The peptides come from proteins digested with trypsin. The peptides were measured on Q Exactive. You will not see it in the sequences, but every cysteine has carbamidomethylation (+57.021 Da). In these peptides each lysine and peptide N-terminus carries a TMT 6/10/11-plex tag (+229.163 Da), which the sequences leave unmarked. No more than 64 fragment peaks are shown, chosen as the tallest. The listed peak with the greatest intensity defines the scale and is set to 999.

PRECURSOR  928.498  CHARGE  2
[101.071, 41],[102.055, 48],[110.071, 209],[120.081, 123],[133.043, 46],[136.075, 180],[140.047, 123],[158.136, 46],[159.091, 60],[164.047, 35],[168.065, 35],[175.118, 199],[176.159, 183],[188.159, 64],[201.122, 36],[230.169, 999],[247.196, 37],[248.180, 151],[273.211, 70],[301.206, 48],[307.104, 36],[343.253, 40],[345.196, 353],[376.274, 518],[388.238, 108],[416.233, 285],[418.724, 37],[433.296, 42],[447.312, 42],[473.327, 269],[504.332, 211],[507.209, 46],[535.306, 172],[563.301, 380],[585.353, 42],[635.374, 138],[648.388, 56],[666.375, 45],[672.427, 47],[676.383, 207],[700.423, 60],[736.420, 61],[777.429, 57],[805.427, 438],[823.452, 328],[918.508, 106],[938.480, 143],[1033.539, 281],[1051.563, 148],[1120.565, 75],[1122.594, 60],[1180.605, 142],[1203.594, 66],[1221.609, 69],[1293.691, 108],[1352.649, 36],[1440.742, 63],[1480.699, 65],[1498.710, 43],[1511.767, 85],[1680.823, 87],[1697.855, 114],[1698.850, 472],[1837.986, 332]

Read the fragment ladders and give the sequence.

The precursor is at m/z 928.498, its charge is 2+, and its neutral mass is 1854.981 Da.

y ladder from the C-terminus, baseline water + proton = 19.018:
y1 376.274: +357.256 = K(+229.16)
y2 504.332: +128.058 = Q
y3 635.374: +131.042 = M
y4 736.420: +101.046 = T
y5 823.452: +87.032 = S
y6 938.480: +115.028 = D
y7 1051.563: +113.083 = L/I
y8 1180.605: +129.042 = E
y9 1293.691: +113.086 = L/I
y10 1440.742: +147.051 = F
From the final y ion to the full peptide (MH+): 415.25 = maybe W, or A + D, or E + G, or S + V, after taking off the terminal +229.16; order not shown

The b-ion series, read from the N-terminus, with a start of 1.007 (one proton):
b1 345.196: +344.189 = D with the terminal +229.16
b2 416.233: +71.037 = A
b3 563.301: +147.068 = F
b4 676.383: +113.082 = L/I
b5 805.427: +129.044 = E
b6 918.508: +113.081 = L/I
b7 1033.539: +115.031 = D
b8 1120.565: +87.026 = S
b9 1221.609: +101.044 = T
b10 1352.649: +131.040 = M
b11 1480.699: +128.050 = Q
Last b ion to whole peptide (MH+, less water): 357.28 = K(+229.16)

The peptide in the match is DAFLELDSTMQK, at 1854.980 Da by calculation. Telling L from I takes more than these masses.

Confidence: firm, 99%
Assigned peaks:
imm Q	101.071
imm E	102.055
imm F	120.081
intact tag	230.169
b1	345.196
y1	376.274
a2	388.238
b2	416.233
y2	504.332
a3	535.306
b3	563.301
y3	635.374
a4	648.388
b4	676.383
y4	736.420
a5	777.429
b5	805.427
y5	823.452
b6	918.508
y6	938.480
b7	1033.539
y7	1051.563
b8	1120.565
y8	1180.605
b9-H2O	1203.594
b9	1221.609
y9	1293.691
b10	1352.649
y10	1440.742
b11	1480.699